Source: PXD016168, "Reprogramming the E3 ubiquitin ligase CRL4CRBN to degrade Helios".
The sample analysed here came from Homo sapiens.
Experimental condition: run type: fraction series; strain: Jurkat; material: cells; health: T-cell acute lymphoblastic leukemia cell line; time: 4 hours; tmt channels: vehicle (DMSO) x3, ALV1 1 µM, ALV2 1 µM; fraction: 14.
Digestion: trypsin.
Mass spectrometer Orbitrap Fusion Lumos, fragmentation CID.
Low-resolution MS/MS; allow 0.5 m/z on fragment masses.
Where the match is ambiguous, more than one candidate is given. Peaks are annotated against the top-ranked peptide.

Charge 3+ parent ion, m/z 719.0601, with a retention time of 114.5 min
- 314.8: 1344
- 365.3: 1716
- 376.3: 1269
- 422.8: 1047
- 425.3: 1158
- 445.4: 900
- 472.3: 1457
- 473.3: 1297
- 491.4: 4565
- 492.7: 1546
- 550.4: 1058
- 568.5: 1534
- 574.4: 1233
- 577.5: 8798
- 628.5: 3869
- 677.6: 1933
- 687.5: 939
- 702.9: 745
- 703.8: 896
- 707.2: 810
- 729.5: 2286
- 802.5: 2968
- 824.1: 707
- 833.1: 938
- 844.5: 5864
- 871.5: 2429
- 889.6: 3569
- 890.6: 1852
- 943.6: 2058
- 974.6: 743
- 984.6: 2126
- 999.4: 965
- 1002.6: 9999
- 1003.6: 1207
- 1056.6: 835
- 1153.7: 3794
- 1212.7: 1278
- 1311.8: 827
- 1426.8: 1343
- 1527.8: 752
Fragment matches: 314.8 (y3++) | 365.3 (y4++) | 376.3 (y1+) | 422.8 (y5++) | 445.4 (b6++) | 472.3 (y6++) | 491.4 (y2+) | 550.4 (b8++) | 568.5 (y8-H2O++) | 574.4 (b3+) | 577.5 (y8++) | 628.5 (y3+) | 677.6 (y10++) | 687.5 (b4+) | 729.5 (y4+) | 802.5 (b5+) | 824.1 (b13-H2O++) | 833.1 (b13++) | 844.5 (y5+) | 871.5 (b6-H2O+) | 889.6 (b6+) | 943.6 (y6+) | 974.6 (a7+) | 984.6 (b7-H2O+) | 1002.6 (b7+) | 1003.6 (b7+ isotope) | 1056.6 (y7+) | 1153.7 (y8+) | 1212.7 (b9+) | 1311.8 (b10+) | 1426.8 (b11+) | 1527.8 (b12+)
Possible peptides:
1. (tmt)-ETNLDSLPLVDTHS(fo)K(tmt) 90%
PTMs: a TMT 6/10/11-plex tag on the N-terminus, formylation on S14 and a TMT 6/10/11-plex tag on K15
Calculated monoisotopic mass: 2154.1574 Da
Mass error: +0.5 ppm
Bond coverage: 12 of 14
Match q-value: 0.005
Protein's organism: Homo sapiens
Precursor neutral mass: 2154.158 Da
Residues the ladder does not order: E1-N3